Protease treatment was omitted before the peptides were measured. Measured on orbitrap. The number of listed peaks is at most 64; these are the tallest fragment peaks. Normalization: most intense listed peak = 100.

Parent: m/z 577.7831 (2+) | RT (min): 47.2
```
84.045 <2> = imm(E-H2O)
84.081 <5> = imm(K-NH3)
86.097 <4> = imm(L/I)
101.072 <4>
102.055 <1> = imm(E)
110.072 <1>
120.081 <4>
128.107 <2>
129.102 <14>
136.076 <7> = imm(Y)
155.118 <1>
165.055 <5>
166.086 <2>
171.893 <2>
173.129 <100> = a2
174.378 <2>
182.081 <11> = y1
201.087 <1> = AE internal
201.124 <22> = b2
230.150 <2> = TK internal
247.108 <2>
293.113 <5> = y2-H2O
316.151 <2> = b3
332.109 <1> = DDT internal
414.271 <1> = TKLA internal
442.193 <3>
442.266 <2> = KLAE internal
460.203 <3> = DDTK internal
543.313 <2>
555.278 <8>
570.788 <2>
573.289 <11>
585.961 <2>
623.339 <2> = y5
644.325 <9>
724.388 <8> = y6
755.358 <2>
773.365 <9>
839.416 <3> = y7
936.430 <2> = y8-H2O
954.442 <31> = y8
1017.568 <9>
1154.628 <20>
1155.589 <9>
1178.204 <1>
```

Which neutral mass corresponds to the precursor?
1153.552 Da, where the mass equals 2 times (m/z − 1.00728).

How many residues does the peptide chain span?
Residue count: 10.

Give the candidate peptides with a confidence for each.
TVDDTKLAEY
ID confidence: 0.99
Other possibilities: n/a

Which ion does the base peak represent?
mz=173.129; ion=a2; description=the first 2 residues (TV), charge 1+, minus CO

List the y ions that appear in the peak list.
y1, y5, y6, y7 and y8.

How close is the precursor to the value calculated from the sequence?
Expected m/z 577.7824; deviation +1.2 ppm.